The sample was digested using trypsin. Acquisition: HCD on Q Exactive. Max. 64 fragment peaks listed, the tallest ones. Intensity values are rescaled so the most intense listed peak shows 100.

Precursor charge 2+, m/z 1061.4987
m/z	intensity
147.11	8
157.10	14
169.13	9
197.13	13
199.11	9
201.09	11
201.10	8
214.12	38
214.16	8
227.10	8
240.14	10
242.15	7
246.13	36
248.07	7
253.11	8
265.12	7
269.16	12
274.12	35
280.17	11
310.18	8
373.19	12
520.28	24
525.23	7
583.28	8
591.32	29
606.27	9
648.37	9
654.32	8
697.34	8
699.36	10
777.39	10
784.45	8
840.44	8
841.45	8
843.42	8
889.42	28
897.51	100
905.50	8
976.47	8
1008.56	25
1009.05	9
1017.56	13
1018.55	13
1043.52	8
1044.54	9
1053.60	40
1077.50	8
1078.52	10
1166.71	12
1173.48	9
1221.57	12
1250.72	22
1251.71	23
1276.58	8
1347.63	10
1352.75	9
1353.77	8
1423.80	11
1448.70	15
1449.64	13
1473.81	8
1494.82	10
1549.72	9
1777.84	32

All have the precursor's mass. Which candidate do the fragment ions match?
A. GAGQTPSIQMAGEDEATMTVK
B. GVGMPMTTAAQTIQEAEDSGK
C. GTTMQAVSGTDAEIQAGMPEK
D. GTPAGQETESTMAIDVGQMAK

Answer: B
Matches (b and y ions) = 1 for A, 12 for B, 1 for C and 1 for D.

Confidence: 0.99
Ion assignments: y1 147.11 | y6 606.27 | y9 976.47 | y10 1077.50 | y12 1276.58 | y13 1347.63 | y14 1448.70 | y15 1549.72 | y17 1777.84 | y17 2+ 889.42 | b2 157.10 | b3 214.12